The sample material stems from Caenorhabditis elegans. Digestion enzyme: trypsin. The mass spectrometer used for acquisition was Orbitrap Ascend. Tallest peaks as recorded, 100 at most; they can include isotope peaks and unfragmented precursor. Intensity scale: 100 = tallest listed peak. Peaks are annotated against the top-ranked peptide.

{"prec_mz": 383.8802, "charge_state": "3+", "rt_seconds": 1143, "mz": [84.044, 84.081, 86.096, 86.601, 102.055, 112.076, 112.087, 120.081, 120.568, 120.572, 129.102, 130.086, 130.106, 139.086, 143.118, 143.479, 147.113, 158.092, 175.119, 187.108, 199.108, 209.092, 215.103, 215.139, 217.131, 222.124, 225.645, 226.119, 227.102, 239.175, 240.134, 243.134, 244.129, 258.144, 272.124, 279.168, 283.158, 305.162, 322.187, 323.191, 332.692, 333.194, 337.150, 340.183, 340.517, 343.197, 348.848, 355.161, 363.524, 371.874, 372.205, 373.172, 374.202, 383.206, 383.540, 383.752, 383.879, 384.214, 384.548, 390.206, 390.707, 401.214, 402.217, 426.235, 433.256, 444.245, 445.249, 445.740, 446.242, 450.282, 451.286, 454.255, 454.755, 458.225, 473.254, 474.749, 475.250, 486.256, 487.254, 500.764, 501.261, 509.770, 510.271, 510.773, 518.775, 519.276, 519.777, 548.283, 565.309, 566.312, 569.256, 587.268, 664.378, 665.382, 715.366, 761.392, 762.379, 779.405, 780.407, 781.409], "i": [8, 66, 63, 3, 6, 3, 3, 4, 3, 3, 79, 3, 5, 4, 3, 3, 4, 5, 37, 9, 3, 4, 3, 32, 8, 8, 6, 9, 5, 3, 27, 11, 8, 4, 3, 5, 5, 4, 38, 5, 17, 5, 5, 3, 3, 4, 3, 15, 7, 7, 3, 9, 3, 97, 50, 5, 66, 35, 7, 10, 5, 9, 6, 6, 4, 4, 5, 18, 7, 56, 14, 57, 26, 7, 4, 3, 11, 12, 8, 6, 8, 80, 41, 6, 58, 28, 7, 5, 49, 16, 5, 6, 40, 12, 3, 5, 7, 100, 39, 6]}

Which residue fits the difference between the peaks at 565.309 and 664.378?
The interval measures 99.069 and matches valine (V), residue mass 99.068.

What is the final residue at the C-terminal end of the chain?
Arginine, written R.

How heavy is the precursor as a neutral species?
A neutral mass of 1148.619 Da follows from (m/z − 1.00728) × 3.

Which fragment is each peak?
mz,ion
779.41,y6
509.77,y8-H2O^2+
383.88,p^3+
84.08,Imm-K-NH3
86.10,Imm-L/I
518.78,y8^2+
454.26,y7^2+
450.28,y3
565.31,y4
510.27,y8-H2O^2+ iso1
664.38,y5
780.41,y6 iso1
322.19,y2
175.12,y1
384.21,p^3+ iso1
215.14,a2
519.28,y8^2+ iso1
240.13,int EK-H2O
454.76,y7^2+ iso1
445.74,y7-NH3^2+
332.69,y5^2+
566.31,y4 iso1
355.16,int EKD-H2O
451.29,y3 iso1
665.38,y5 iso1
486.26,b4
243.13,b2
390.21,y6^2+
373.17,int EKD
187.11,int DV-CO
217.13,y3-NH3^2+
244.13,int KD
84.04,Imm-E-H2O
384.55,p^3+ iso2
446.24,y7-NH3^2+ iso1
519.78,y8^2+ iso2
762.38,y6-NH3
458.23,int KDVD
510.77,y8-H2O^2+ iso2
102.06,Imm-E
225.65,y3^2+
781.41,y6 iso2
323.19,y2 iso1
761.39,y6-H2O
333.19,y5^2+ iso1
445.25,y7-H2O^2+
158.09,y1-NH3
548.28,y4-NH3
283.16,y4^2+
390.71,y6^2+ iso1
120.08,Imm-F
305.16,y2-NH3
258.14,int EK
433.26,y3-NH3
343.20,int KDV
215.10,int DV
112.09,Imm-R-NH3

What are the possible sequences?
LEKDVDKFR [99%]

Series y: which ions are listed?
y1, y2, y3, y4, y5, y6, y7 and y8.

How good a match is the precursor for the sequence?
Calc. m/z 383.8803, error -0.2 ppm.

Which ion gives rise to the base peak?
m/z 779.405 is assigned as y6, that is, the last 6 residues (DVDKFR), charge 1+.